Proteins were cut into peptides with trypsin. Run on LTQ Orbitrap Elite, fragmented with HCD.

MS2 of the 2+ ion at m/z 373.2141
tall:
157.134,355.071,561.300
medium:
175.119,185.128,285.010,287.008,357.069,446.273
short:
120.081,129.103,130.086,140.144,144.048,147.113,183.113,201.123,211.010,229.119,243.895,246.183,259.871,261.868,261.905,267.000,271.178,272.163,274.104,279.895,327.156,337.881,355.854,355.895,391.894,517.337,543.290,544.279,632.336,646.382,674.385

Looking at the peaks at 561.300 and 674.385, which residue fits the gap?
The gap equals 113.085 and corresponds to leucine or isoleucine (L/I), which has a residue mass of 113.084.

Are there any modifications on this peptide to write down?
No, none to report.

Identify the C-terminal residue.
Residue: arginine (R).

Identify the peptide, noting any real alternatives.
AIDGTIR
Confidence: very likely

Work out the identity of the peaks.
a2 at 157.134; y1 at 175.119; b2 at 185.128; internal-ID-CO at 201.123; internal-ID at 229.119; y2-NH3 at 271.178; a3 at 272.163; internal-DGT at 274.104; y4 at 446.273; y5-H2O at 543.290; y5-NH3 at 544.279; y5 at 561.300; y6 at 674.385

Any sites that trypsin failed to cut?
Zero missed sites.

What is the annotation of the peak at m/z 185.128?
That's b2 at m/z 185.128, in other words the first 2 residues (AI), charge 1+.

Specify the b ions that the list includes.
b2.

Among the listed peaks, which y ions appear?
y1, y4, y5 and y6.